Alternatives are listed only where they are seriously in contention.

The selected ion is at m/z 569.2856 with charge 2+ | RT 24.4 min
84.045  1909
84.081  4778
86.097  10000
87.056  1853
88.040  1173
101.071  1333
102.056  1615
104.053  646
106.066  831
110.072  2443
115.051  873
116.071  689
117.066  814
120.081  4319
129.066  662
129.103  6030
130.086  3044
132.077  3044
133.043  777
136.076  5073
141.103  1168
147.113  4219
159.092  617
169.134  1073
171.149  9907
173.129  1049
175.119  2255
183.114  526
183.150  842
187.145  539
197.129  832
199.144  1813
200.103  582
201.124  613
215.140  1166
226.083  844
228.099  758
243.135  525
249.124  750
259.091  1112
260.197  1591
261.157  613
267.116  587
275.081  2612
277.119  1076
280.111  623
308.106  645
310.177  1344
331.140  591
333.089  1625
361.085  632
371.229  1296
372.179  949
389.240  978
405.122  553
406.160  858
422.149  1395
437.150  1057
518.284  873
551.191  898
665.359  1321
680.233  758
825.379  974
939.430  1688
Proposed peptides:
1. VVNC[+57.0215]FEELK [confident]
Modifications: carbamidomethylation on C4
Molecular formula: C50H80N12O16S
Calculated mass: 1136.5536 Da
Matched intensity: 59%
Cleavages seen: 7 of 8
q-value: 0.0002
Protein: carbamoyl-phosphate synthase (ammonia) (PF3D7_1308200, Q8IEN3)
Residues: 2007-2015
Taxon: Plasmodium falciparum
Precursor neutral mass: 1136.557 Da
Ions assigned:
84.045  1909 = Imm-E-H2O
84.081  4778 = Imm-K-NH3
86.097  10000 = Imm-L/I
87.056  1853 = Imm-N
88.040  1173 = none
101.071  1333 = none
102.056  1615 = Imm-E
104.053  646 = none
106.066  831 = none
110.072  2443 = none
115.051  873 = none
116.071  689 = none
117.066  814 = none
120.081  4319 = Imm-F
129.066  662 = none
129.103  6030 = y1-H2O
130.086  3044 = y1-NH3
132.077  3044 = none
133.043  777 = Imm-C(cam)
136.076  5073 = none
141.103  1168 = none
147.113  4219 = y1
159.092  617 = none
169.134  1073 = none
171.149  9907 = a2
173.129  1049 = none
175.119  2255 = none
183.114  526 = none
183.150  842 = none
187.145  539 = none
197.129  832 = none
199.144  1813 = b2
200.103  582 = none
201.124  613 = none
215.140  1166 = none
226.083  844 = none
228.099  758 = none
243.135  525 = none
249.124  750 = none
259.091  1112 = none
260.197  1591 = y2
261.157  613 = none
267.116  587 = none
275.081  2612 = none
277.119  1076 = none
280.111  623 = none
308.106  645 = none
310.177  1344 = none
331.140  591 = none
333.089  1625 = none
361.085  632 = none
371.229  1296 = y3-H2O
372.179  949 = EEL internal
389.240  978 = y3
405.122  553 = none
406.160  858 = FEE internal
422.149  1395 = NC[+57.0215]F internal
437.150  1057 = C[+57.0215]FE internal
518.284  873 = y4
551.191  898 = NC[+57.0215]FE internal
665.359  1321 = y5
680.233  758 = none
825.379  974 = y6
939.430  1688 = y7

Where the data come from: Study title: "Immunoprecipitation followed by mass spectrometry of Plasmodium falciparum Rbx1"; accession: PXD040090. Source species: Plasmodium falciparum 3D7. Digestion of the proteins employed trypsin. Spectra from Q Exactive HF, fragmentation method HCD.